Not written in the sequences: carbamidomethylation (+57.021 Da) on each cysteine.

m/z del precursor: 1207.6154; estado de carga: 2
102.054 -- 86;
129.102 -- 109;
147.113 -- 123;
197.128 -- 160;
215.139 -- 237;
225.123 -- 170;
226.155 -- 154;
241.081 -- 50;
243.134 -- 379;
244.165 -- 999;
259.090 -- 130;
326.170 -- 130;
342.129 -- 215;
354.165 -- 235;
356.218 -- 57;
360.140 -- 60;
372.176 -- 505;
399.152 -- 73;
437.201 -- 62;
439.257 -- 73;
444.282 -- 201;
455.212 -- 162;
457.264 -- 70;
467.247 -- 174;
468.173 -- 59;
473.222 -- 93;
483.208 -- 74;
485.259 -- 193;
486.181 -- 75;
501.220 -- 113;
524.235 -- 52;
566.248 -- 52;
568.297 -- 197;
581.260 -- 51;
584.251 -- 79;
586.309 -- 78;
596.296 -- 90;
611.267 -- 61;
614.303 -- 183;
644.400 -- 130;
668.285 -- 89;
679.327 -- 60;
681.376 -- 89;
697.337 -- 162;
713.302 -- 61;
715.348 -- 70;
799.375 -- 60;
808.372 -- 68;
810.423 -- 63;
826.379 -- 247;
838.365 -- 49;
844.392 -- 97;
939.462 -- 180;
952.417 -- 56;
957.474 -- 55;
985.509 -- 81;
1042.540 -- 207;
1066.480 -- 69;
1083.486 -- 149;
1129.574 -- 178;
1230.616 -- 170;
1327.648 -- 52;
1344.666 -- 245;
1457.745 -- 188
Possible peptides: {"EIELEETLLNTSGPEDSISIPK": "near certain, 98%"}
Modified residues: none
Molecular formula: C104H172N24O41
Error: +2.1 ppm
Share of listed intensity explained: 74%
Bond coverage: 15 of 21
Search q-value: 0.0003
Ion assignments: 244.165 (y2) | 372.176 (b3) | 243.134 (b2) | 826.379 (b7-H2O) | 1344.666 (y13) | 215.139 (a2) | 354.165 (b3-H2O) | 342.129 (internal-PED) | 1042.540 (y10) | 444.282 (y4) | 485.259 (b4) | 1457.745 (y14) | 614.303 (b5) | 939.462 (b8-H2O) | 1129.574 (y11) | 467.247 (b4-H2O) | 1230.616 (y12) | 225.123 (b2-H2O) | 226.155 (y2-H2O) | 644.400 (y6) | 259.090 (internal-EE) | 147.113 (y1) | 501.220 (internal-ELEE) | 129.102 (y1-H2O) | 844.392 (b7) | 473.222 (internal-LEET) | 596.296 (b5-H2O) | 102.054 (a1) | 985.509 (y9) | 586.309 (a5) | 399.152 (internal-GPED) | 457.264 (a4) | 360.140 (internal-EET) | 356.218 (internal-IEL) | 957.474 (b8) | 1327.648 (y13-NH3) | 241.081 (internal-EE-H2O)

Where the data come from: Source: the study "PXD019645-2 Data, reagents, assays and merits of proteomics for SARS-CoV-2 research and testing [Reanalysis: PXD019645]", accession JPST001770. Protein digestion was performed with trypsin. These spectra were measured on Orbitrap Fusion Lumos.